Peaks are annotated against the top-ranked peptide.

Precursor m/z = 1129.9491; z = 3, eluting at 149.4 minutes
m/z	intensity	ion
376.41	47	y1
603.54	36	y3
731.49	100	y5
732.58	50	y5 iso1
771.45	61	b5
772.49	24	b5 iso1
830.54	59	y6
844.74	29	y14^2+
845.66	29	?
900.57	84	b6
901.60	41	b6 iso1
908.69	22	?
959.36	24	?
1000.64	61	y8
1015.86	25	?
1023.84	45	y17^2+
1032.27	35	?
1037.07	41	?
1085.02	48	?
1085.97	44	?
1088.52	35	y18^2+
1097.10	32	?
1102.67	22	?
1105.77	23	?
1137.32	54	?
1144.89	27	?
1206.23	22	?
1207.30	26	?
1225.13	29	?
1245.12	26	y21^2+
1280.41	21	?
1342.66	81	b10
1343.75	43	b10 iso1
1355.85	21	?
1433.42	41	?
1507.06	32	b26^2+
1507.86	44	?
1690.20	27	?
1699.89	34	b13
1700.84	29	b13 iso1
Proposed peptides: {"[+229.1629]-LDVTIEPSEEPLFPADELYGIVGANLK[+229.1629]": "90%"}
Formula: C150[13C]8H249N31[15N]2O48
From protein: Methylcrotonoyl-CoA carboxylase beta chain, mitochondrial (MCCC2, Q9HCC0)
Position in protein: 300-326
Stretches of unproven order: L1-I5, P7-E9, P11-F13, P14-Y19, G20-I21, G23-A24, N25-L26

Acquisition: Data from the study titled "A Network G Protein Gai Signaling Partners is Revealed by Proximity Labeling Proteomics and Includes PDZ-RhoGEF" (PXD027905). Material from Homo sapiens was analysed. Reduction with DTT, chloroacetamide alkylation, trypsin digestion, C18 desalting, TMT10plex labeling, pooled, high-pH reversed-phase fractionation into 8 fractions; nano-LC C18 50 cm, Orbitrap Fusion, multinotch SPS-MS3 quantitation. Digestion: trypsin. Recorded with CID fragmentation (instrument: Orbitrap Fusion). Expect fragment mass errors of up to 0.5 m/z.